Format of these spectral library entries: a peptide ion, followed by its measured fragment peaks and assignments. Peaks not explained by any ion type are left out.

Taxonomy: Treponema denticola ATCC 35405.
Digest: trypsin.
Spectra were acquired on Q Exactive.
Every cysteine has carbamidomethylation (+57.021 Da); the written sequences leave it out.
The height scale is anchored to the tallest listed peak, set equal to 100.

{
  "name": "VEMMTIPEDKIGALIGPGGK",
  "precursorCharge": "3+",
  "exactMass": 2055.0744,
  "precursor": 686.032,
  "mz_values": [229.118, 201.123, 415.230, 769.456, 129.102, 358.208, 346.125, 470.224, 676.383, 364.136, 342.129, 263.087, 528.314, 1351.756, 187.144, 227.102, 882.539, 215.085, 233.095, 583.309, 199.108, 360.159, 147.113, 244.129, 235.093, 641.401, 204.134, 215.139, 130.086, 1125.662, 197.128, 242.150, 261.155, 1010.636, 261.091, 155.081, 127.087, 269.125, 340.197, 212.103, 143.118, 1254.710, 640.329, 186.124, 563.334, 205.100, 211.144, 357.214, 355.233, 183.149, 171.113],
  "intensity_values": [100, 93, 72, 48, 46, 39, 31, 30, 27, 26, 25, 24, 24, 22, 22, 21, 19, 19, 18, 17, 15, 15, 14, 13, 13, 12, 11, 10, 10, 9, 9, 9, 9, 8, 8, 8, 6, 6, 5, 5, 5, 5, 5, 5, 4, 4, 4, 4, 4, 4, 3],
  "annotation": ["b2", "a2", "y5", "y9", "y1-H2O", "y4", "internal MMT-H2O", "internal PEDK", "y14++", "internal MMT", "internal PED", "internal MM", "y6", "y14", "internal TI-CO", "internal PE", "y10", "internal MT-H2O", "internal MT", "internal PEDKI", "internal PE-CO", "b3", "y1", "y3-NH3", "internal MM-CO", "y7", "y2", "internal TI", "y1-NH3", "y12", "internal TI-H2O", "internal IGA", "y3", "y11", "internal EM", "internal GP", "internal GP-CO", "internal GPGG", "y4-H2O", "internal GPG", "internal IG-CO", "y13", "internal PEDKIG", "y2-H2O", "y12++", "internal MT-CO", "internal IP", "internal DKI", "internal IGAL", "internal IP-CO", "internal IG"]
}
ID confidence: almost certain, 99%

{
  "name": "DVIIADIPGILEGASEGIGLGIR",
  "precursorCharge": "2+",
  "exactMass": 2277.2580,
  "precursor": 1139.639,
  "mz_values": [1538.853, 328.186, 215.103, 1029.569, 441.271, 300.155, 413.237, 627.336, 1271.694, 685.436, 187.108, 1158.612, 227.175, 175.119, 199.181, 268.165, 1651.942, 512.307, 1521.835, 515.330, 201.123, 901.508, 1441.803, 155.082, 1766.963, 1838.008, 345.224, 1520.855, 510.293, 185.129, 229.118, 300.191, 213.159, 326.172, 381.251, 1384.767, 814.474, 298.211, 185.165, 599.338, 973.553, 972.544, 1951.097, 609.324, 183.149, 243.133, 769.924, 371.191, 157.133, 211.144, 484.316, 357.178, 258.108, 740.414],
  "intensity_values": [100, 69, 41, 22, 22, 17, 17, 15, 15, 14, 13, 10, 10, 10, 9, 9, 8, 8, 8, 7, 7, 7, 7, 6, 6, 6, 5, 5, 4, 4, 4, 4, 4, 3, 3, 3, 3, 3, 2, 2, 2, 2, 2, 2, 2, 2, 2, 2, 2, 2, 2, 1, 1, 1],
  "annotation": ["y16", "b3", "b2", "y11", "b4", "internal IAD", "internal IIAD", "b6", "y13", "y7", "a2", "y12", "internal II", "y1", "internal II-CO", "internal IPG", "y17", "b5", "y16-NH3", "y5", "internal DI-CO", "y9", "y15", "internal PG", "y18", "y19", "y3", "y16-H2O", "internal PGILE", "internal IA", "internal DI", "a3", "internal VI", "internal DIP", "internal IPGI", "y14", "y8", "internal IIA", "internal VI-CO", "a6", "y10 M+1", "y10", "y20", "b6-H2O", "internal IP-CO", "internal LE", "y16++", "internal LEGA", "internal IA-CO", "internal IP", "a5", "internal EGIG", "internal EGA", "b7"]
}
ID confidence: almost certain, 99%